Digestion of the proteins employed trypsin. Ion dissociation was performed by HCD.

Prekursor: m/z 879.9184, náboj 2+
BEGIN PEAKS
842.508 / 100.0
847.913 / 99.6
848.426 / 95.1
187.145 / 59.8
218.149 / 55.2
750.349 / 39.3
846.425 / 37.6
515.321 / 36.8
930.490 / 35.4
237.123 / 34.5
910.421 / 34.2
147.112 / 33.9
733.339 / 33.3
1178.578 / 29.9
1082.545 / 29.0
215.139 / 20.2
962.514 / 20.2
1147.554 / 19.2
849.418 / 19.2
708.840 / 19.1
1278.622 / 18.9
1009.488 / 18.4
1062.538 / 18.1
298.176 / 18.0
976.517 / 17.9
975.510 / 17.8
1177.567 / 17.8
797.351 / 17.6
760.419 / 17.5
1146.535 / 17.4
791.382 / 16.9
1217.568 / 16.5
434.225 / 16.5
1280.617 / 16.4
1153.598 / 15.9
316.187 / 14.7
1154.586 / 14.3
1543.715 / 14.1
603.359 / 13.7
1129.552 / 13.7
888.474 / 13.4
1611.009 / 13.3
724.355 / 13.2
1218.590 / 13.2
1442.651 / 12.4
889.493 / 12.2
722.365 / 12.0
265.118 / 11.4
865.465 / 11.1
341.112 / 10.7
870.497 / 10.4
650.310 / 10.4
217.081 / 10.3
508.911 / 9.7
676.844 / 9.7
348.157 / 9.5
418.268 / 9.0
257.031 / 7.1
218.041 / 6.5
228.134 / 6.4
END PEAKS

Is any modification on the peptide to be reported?
Yes. Present: oxidation on M11.

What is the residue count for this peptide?
It contains 17 residues.

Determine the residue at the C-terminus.
Residue: lysine (K).

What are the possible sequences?
INDGAAAHVLM[Oxidation]SESEAK
ID confidence: 99%

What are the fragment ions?
147.11 (y(1)), 218.15 (y(2)), 228.13 (b(2)), 348.16 (int(LM[Oxidation]S)), 434.23 (y(4)), 650.31 (y(6)), 676.84 (y(14)-64^2), 708.84 (y(14)^2), 733.34 (b(8)-17), 750.35 (b(8)), 849.42 (b(9)), 910.42 (y(8)), 962.51 (b(10)), 1009.49 (y(9)), 1082.55 (y(10)-64), 1146.54 (y(10)), 1178.58 (b(12)-18), 1217.57 (y(11))
Likely also present: TITYTDSSGAASSPTAVK, 2+, precursor 878.93. Ions: 215.14 (b(2)), 316.19 (b(3)), 418.27 (y(4)), 515.32 (y(5)), 760.42 (y(8)), 888.47 (y(10)), 975.51 (y(11)), 1062.54 (y(12)), 1177.57 (y(13)), 1278.62 (y(14))